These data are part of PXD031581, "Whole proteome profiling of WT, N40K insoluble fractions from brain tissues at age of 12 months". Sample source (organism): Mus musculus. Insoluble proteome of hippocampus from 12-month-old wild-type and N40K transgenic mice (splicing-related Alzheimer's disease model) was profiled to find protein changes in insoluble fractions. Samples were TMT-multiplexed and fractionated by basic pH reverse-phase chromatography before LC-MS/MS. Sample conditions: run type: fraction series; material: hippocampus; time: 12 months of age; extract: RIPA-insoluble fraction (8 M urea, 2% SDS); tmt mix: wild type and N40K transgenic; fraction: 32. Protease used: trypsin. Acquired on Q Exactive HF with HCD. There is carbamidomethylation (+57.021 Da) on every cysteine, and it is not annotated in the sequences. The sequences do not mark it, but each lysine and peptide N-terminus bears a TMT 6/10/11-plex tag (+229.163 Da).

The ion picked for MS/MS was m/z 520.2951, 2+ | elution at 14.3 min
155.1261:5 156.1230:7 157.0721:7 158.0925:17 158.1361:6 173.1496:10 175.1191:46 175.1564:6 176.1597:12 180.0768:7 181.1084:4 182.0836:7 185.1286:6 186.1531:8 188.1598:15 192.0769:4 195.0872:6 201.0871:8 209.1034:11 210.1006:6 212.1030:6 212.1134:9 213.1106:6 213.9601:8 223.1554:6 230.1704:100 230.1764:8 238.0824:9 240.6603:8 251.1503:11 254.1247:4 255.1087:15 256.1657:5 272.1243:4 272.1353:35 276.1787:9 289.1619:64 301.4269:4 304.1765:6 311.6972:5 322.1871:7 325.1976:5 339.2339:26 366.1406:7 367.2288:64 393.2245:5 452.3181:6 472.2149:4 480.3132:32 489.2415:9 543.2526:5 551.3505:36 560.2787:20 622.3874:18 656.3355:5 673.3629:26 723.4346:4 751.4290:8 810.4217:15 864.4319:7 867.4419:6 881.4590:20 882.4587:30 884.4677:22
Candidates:
1. HLAAENR, probability 99%
Modifications: only the fixed ones
Error: -1.6 ppm
Share of listed intensity explained: 61%
Protein's organism: Mus musculus
Stretches of unproven order: none
Assignments: 230.1704 intact tag, 289.1619 y2, 367.2288 b1, 175.1191 y1, 551.3505 b3, 272.1353 y2-NH3, 480.3132 b2, 673.3629 y6, 339.2339 a1, 560.2787 y5, 622.3874 b4, 158.0925 y1-NH3, 489.2415 y4, 201.0871 internal AE, 751.4290 b5, 185.1286 internal LA, 452.3181 a2, 656.3355 y6-NH3, 311.6972 b4²⁺, 256.1657 internal LAA, 543.2526 y5-NH3, 723.4346 a5, 272.1243 internal AAE, 472.2149 y4-NH3